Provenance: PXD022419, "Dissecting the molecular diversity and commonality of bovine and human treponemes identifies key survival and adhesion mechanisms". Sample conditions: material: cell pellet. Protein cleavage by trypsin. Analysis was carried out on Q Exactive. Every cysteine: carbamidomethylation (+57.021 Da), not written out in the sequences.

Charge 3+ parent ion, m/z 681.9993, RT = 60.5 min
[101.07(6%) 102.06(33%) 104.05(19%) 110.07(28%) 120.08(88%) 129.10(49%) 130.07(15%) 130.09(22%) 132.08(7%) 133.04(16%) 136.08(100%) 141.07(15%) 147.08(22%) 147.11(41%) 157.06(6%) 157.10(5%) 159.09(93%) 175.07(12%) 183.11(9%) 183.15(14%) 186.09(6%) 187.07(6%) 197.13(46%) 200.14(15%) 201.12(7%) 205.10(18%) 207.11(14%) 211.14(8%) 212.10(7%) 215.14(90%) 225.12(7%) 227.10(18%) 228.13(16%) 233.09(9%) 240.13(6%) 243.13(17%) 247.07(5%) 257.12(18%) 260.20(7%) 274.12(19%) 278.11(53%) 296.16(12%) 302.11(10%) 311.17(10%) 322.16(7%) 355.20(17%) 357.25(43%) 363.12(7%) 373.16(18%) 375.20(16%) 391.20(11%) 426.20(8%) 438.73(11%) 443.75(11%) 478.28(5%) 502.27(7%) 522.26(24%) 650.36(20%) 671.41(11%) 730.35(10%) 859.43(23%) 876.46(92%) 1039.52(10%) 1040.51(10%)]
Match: ELADWYNLYPEKFNNK (confidence 0.90)
Molecular formula: C96H134N22O28; Precursor mass error: +1.1 ppm; Backbone bonds with an ion: 7 of 15; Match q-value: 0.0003; Residues whose order the peaks leave open: E1-L2, A3-L8, P10-E11
Fragment annotation: [(147.11, "y1"), (375.20, "y3"), (522.26, "y4"), (650.36, "y5"), (876.46, "y7"), (438.73, "y7 2+"), (1039.52, "y8"), (243.13, "b2"), (129.10, "y1-H2O"), (130.09, "y1-NH3"), (859.43, "y7-NH3"), (225.12, "b2-H2O"), (296.16, "b3-H2O"), (102.06, "a1"), (215.14, "a2"), (187.07, "internal-AD"), (200.14, "internal-NL-CO"), (227.10, "internal-PE"), (228.13, "internal-NL"), (274.12, "internal-DW-CO"), (278.11, "internal-YN"), (302.11, "internal-DW"), (355.20, "internal-PEK"), (391.20, "internal-YNL"), (502.27, "internal-PEKF"), (730.35, "internal-PEKFNN"), (120.08, "Imm-F"), (136.08, "Imm-Y"), (159.09, "Imm-W")]